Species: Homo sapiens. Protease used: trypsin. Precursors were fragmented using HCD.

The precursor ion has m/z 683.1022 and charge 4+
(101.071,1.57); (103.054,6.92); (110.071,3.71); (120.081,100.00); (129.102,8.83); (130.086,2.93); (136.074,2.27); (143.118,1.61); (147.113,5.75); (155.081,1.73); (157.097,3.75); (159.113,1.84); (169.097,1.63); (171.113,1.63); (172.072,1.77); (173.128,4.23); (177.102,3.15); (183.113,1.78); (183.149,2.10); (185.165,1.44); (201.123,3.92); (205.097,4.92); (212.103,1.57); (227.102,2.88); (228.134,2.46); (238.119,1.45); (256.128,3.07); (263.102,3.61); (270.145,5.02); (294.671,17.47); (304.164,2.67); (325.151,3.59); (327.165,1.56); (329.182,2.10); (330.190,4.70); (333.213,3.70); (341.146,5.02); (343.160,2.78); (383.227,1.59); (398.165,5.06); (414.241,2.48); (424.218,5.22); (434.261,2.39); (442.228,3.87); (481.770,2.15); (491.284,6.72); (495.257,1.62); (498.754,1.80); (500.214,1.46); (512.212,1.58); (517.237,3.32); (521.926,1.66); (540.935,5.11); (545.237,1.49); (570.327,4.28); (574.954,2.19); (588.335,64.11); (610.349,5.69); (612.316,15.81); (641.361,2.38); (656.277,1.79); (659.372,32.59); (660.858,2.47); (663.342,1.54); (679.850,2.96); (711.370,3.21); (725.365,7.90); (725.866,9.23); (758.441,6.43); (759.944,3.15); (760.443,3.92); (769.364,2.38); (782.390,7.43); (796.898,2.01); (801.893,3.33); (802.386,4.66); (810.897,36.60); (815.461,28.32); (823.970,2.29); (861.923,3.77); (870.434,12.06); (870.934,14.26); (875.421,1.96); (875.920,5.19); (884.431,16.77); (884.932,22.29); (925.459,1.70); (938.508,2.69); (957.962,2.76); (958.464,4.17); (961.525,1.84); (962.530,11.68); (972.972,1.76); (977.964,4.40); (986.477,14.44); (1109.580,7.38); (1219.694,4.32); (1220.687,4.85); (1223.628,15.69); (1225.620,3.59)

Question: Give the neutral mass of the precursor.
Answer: It comes to 2728.380 Da, via (m/z − 1.00728) × 4.

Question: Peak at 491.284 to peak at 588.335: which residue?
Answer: A difference of 97.051 is observed; it matches proline (P), residue mass 97.053.

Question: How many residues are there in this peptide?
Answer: Residues: 26.

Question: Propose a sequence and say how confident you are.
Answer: FDAQGHLRAINPENGFFGVAPGTSVK - 99%

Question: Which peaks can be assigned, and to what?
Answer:
120.081: imm(F)
588.335: y(6)
810.897: b(15)^2
659.372: y(7)
815.461: y(9)
884.932: b(16)^2 iso1
294.671: y(6)^2
884.431: b(16)^2
612.316: b(11)^2
1223.628: b(11)
986.477: b(18)^2
962.530: y(10)
725.866: b(13)^2 iso1
129.102: y(1)-18
725.365: b(13)^2
782.390: b(14)^2
1109.580: b(10)
491.284: y(5)
758.441: y(8)
147.113: y(1)
875.920: b(16)-17^2
540.935: b(15)^3
398.165: internal PENG
341.146: internal NPE
205.097: internal GF
330.190: y(7)^2
802.386: b(15)-17^2
977.964: b(18)-17^2
570.327: y(6)-18
958.464: b(17)^2 iso1
442.228: internal PGTSV
157.097: internal GV
110.071: imm(H)
333.213: y(3)
263.102: b(2)
801.893: b(15)-18^2
177.102: internal GF-28
256.128: internal PGT
130.086: y(1)-17
227.102: internal PE
343.160: internal PGTS
957.962: b(17)^2
304.164: internal FGV
228.134: internal IN
434.261: y(4)
769.364: b(7)
641.361: y(7)-18
481.770: y(10)^2
875.421: b(16)-18^2
498.754: b(9)^2
656.277: b(6)
172.072: internal NG
155.081: internal PG
925.459: b(8)
521.926: b(14)^3
171.113: internal VA
169.097: internal AP
143.118: internal VA-28
101.071: imm(Q)
212.103: internal NP
327.165: internal APGT
545.237: internal PENGF
238.119: internal PGT-18

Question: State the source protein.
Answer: Phosphoenolpyruvate carboxykinase, cytosolic [GTP] (PCK1, P35558), residues 317 to 342.